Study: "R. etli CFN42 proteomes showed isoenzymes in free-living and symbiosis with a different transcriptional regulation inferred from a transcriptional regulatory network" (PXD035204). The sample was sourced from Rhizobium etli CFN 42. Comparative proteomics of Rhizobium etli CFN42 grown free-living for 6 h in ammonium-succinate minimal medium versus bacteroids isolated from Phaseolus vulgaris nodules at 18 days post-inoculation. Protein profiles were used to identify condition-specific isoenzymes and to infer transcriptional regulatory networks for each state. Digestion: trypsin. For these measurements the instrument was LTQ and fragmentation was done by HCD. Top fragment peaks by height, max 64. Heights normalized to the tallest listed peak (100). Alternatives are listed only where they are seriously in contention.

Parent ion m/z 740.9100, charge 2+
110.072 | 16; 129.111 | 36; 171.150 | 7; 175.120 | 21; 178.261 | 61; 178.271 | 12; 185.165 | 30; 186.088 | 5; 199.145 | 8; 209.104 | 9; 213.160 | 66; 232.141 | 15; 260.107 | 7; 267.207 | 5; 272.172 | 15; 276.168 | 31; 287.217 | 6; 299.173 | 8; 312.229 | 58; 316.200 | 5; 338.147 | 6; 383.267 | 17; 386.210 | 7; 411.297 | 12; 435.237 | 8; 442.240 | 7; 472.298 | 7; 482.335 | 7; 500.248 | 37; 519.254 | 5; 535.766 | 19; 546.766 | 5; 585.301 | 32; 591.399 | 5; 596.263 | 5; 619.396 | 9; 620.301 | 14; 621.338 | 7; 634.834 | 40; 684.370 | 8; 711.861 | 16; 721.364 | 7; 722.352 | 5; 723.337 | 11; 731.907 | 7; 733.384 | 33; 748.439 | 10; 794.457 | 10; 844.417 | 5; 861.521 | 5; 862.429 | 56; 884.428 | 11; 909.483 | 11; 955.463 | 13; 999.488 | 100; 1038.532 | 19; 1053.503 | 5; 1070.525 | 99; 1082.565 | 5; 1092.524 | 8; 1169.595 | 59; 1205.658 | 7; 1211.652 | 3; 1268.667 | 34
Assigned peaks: H immonium (110.072), int(VV-CO) (171.150), y1 (175.120), a2 (185.165), int(VV) (199.145), int(AH) (209.104), b2 (213.160), y2 (276.168), b3 (312.229), int(AHE) (338.147), b4 (411.297), b5 (482.335), y8++ (500.248), y4 (519.254), y9++ (535.766), y10++ (585.301), a6 (591.399), b6 (619.396), y5 (620.301), y11++ (634.834), y12++ (684.370), p-H2O++ (731.907), y6 (733.384), b7 (748.439), y7-H2O (844.417), b8 (861.521), y7 (862.429), y8 (999.488), y9-NH3 (1053.503), y9 (1070.525), y10 (1169.595), b11 (1205.658), y11 (1268.667)
Rank 1: LVVVAHELTNETR
ID confidence: 0.99
Monoisotopic mass: 1479.8045 Da | Error: +0.6 ppm | Share of listed intensity explained: 71% | Cleavages seen: 11 of 12 | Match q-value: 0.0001 | From protein: Probable transcriptional regulator protein, LacI family (RHE_CH01213, Q2KAW8) | Species: Rhizobium etli